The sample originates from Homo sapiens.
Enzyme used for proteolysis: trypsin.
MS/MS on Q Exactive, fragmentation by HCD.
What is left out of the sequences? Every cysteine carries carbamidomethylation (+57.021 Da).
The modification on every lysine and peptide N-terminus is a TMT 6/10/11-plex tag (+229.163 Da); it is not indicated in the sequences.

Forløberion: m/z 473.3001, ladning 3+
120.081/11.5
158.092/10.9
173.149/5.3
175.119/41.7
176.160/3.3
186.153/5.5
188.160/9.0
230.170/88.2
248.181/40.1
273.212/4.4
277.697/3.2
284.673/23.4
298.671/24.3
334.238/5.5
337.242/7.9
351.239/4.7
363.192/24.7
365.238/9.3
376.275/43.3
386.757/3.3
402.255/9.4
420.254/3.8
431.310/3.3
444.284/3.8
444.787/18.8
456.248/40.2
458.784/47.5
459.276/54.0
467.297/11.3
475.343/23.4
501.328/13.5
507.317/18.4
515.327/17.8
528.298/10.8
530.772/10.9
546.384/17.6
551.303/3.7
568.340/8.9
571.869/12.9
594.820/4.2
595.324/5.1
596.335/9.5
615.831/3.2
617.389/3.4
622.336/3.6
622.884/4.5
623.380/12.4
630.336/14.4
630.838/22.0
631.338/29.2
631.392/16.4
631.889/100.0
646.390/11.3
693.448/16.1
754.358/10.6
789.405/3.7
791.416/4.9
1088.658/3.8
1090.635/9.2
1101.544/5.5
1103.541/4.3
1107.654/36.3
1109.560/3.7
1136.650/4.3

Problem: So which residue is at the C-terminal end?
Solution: The residue is arginine (R).

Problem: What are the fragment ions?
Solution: [(175.119, "y1 +R"), (646.390, "y6"), (351.239, "b2++ +KN"), (386.757, "b3++ +A"), (458.784, "b5++ +GS"), (515.327, "b6++ +L"), (571.869, "b7++ +L"), (158.092, "y1-NH3"), (467.297, "precursor-H2O+++"), (230.170, "tag ion")]

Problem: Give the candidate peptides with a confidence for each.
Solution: KNAGSLLTR
Match confidence: firm
Likely co-fragmented peptide: ATGHEFAVK (3+, m/z 473.28): y1 376.275, b2 402.255, b3 459.276, y2 475.343, y3 546.384, b4 596.335, y4 693.448